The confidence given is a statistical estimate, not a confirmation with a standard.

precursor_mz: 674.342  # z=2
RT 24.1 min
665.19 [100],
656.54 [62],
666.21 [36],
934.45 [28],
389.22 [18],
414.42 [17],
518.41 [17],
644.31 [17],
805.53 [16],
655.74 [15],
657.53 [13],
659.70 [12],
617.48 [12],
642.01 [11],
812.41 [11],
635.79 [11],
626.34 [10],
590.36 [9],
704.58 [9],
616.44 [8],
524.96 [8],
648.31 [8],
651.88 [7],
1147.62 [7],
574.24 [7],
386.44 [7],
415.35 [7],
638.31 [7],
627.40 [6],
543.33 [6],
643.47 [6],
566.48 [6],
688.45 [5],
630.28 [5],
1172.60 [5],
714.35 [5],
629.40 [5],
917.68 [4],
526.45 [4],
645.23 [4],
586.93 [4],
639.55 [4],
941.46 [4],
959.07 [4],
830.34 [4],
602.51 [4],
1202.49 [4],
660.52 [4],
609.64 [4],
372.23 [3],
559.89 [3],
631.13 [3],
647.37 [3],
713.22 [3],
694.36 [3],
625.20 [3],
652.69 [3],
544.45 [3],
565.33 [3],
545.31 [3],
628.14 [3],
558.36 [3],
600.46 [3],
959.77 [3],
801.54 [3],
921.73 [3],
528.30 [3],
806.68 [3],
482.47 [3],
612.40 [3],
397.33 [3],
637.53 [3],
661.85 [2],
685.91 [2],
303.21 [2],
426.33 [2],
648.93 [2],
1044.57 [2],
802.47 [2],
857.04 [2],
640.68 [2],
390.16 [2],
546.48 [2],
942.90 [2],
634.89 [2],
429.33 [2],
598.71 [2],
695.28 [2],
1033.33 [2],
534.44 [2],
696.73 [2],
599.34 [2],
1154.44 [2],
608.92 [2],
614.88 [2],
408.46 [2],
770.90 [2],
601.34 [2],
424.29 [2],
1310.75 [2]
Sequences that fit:
- VTNVETSVENQK: near certain
Modifications: none
Calculated mass: 1346.6678 Da
Share of listed intensity explained: 42%
Observed mass: 1346.669 Da
Residues whose order the peaks leave open: V1-T2, N3-V4, N10-K12
Annotated peaks: 386.44 = a4+; 389.22 = y3+; 390.16 = y3+ 13C; 397.33 = b4-NH3+; 414.42 = b4+; 518.41 = y4+; 526.45 = b5-NH3+; 543.33 = b5+; 600.46 = y5-NH3+; 617.48 = y5+; 626.34 = b6-H2O+; 644.31 = b6+; 645.23 = b6+ 13C; 665.19 = precursor-H2O++; 704.58 = y6+; 714.35 = b7-NH3+; 805.53 = y7+; 806.68 = y7+ 13C; 812.41 = b8-H2O+; 934.45 = y8+; 1147.62 = y10+

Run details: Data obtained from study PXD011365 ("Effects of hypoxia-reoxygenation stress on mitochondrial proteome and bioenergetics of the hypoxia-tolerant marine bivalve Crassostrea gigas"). Organism of origin: Magallana gigas. Sample conditions: material: gill mitochondria. Proteolysis was carried out with trypsin. Fragmentation technique: CID. Expect fragment mass errors of up to 0.5 m/z.